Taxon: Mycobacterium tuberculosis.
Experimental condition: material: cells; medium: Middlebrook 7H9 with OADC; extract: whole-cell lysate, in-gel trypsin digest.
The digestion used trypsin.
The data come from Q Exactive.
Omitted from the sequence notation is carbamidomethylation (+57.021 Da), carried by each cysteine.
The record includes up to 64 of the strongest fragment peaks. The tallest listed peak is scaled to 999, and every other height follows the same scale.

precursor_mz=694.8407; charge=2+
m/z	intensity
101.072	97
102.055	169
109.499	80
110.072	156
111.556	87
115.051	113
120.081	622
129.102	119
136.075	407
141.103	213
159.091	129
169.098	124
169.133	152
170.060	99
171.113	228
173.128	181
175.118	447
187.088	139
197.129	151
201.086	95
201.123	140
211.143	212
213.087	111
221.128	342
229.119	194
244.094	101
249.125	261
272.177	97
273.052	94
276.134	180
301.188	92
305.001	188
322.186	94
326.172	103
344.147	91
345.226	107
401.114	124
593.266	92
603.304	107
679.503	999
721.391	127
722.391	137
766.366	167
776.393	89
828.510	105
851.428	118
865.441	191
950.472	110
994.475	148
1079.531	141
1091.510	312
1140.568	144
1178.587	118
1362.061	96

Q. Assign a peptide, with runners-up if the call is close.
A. TFFQVYWQGGR (near certain, 99%)

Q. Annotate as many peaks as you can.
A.
175.12,y1
603.30,y5
766.37,y6
865.44,y7
1140.57,y9
249.13,b2
221.13,a2
101.07,Imm-Q
120.08,Imm-F
136.08,Imm-Y
159.09,Imm-W

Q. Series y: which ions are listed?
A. y1, y5, y6, y7 and y9.

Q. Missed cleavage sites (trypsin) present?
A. No missed cleavages.